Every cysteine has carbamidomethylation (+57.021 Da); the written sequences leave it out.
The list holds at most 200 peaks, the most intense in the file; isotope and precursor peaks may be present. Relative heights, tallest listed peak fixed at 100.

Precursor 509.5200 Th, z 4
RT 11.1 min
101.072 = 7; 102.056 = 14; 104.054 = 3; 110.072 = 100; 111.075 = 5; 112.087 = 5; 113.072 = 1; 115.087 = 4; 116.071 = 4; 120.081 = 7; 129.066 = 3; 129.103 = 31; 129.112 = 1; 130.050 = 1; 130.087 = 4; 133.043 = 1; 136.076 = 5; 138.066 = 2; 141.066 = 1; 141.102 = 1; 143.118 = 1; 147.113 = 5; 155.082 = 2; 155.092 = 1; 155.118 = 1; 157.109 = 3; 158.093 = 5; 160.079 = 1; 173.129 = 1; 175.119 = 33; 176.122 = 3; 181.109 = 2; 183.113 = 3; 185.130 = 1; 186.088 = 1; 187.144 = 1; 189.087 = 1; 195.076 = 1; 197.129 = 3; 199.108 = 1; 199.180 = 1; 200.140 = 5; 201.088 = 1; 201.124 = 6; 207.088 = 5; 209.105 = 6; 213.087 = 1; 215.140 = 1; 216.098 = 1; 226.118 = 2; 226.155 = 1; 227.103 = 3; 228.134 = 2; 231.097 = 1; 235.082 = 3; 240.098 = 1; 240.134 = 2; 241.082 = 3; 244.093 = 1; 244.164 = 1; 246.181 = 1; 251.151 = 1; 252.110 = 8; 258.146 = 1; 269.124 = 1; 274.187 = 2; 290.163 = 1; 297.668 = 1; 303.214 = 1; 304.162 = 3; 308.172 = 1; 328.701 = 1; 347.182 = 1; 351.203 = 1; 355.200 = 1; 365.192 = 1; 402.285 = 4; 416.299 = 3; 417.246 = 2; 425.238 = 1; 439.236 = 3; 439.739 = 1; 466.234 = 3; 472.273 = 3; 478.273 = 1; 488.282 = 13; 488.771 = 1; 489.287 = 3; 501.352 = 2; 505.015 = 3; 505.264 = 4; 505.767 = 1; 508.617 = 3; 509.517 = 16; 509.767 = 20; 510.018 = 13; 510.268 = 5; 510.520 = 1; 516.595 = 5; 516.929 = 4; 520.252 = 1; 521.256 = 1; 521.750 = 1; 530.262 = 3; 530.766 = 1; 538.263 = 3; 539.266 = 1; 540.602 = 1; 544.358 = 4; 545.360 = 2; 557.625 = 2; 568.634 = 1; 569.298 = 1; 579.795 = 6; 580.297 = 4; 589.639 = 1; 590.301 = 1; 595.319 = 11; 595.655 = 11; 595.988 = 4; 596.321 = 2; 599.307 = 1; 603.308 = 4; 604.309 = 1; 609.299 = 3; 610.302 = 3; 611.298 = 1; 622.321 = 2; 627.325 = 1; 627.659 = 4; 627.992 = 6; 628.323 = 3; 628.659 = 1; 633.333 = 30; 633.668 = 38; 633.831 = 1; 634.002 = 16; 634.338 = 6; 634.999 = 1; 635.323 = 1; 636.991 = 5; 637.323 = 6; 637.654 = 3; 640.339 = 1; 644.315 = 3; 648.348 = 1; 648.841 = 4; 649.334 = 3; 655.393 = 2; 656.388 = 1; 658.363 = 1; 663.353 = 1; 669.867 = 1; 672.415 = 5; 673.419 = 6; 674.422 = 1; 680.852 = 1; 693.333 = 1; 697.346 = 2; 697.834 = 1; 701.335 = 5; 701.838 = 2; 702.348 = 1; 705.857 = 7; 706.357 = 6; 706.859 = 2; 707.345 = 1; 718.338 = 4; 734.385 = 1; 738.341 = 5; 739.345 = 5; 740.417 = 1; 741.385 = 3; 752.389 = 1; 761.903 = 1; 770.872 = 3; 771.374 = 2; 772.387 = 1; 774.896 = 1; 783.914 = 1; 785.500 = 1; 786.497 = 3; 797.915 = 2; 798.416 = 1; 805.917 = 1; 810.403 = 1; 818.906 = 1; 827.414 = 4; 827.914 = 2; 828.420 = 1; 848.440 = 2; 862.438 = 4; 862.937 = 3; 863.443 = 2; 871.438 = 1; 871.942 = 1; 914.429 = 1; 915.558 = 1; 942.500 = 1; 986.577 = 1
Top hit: HNLLRNEVQGRDDALER
Confidence in the match: 0.90
Precursor error: +7.6 ppm | Backbone bonds with an ion: 15 of 16 | Source protein: Multimerin-1 (MMRN1, Q13201) | Protein positions: 699-715 | Organism: Homo sapiens | Precursor neutral mass: 2034.051 Da | Order not shown by the fragments: G10-R11
Labelled peaks:
175.12: y1 +R
304.16: y2 +E
417.25: y3 +L
488.28: y4 +A
603.31: y5 +D
718.34: y6 +D
466.23: y8(2+) +GR
530.26: y9(2+) +Q
579.80: y10(2+) +V
644.32: y11(2+) +E
701.34: y12(2+) +N
557.63: y14(3+) +LR
595.32: y15(3+) +L
633.33: y16(3+) +N
252.11: b2 +HN
365.19: b3 +L
478.27: b4 +L
439.24: b7(2+) +RNE
488.77: b8(2+) +V
516.60: b13(3+)
157.11: y1-18
158.09: y1-17
914.43: y8-17
521.26: y9-18(2+)
521.75: y9-17(2+)
770.87: y13-17(2+)
827.41: y14-17(2+)
235.08: b2-17
347.18: b3-18
505.02: precursor-18(4+)
505.26: precursor-17(4+)
509.52: precursor(4+)
185.13: AL internal
186.09: QG internal
200.14: NL-28 internal
216.10: NE-28 internal
228.13: NL internal
244.09: NE internal
101.07: immonium Q
102.06: immonium E
110.07: immonium H
112.09: immonium R-17
129.11: immonium R
111.08: immonium H isotope
176.12: y1 isotope
439.74: b7(2+) isotope
489.29: y4 isotope
509.77: precursor(4+) isotope
510.02: precursor(4+) 2nd isotope
510.27: precursor(4+) 3rd isotope
516.93: b13(3+) isotope
530.77: y9(2+) isotope
580.30: y10(2+) isotope
595.66: y15(3+) isotope
595.99: y15(3+) 2nd isotope
596.32: y15(3+) 3rd isotope
604.31: y5 isotope
633.67: y16(3+) isotope
634.00: y16(3+) 2nd isotope
634.34: y16(3+) 3rd isotope
701.84: y12(2+) isotope
771.37: y13-17(2+) isotope
827.91: y14-17(2+) isotope
828.42: y14-17(2+) 2nd isotope

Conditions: Source organism: Homo sapiens. Conditions of this sample: material: peripheral blood mononuclear cells; treatment: untreated control; extract: nuclear proteins; method: Q Exactive LC-MS/MS. The protein sample was treated with trypsin for digestion. Fragmentation = HCD.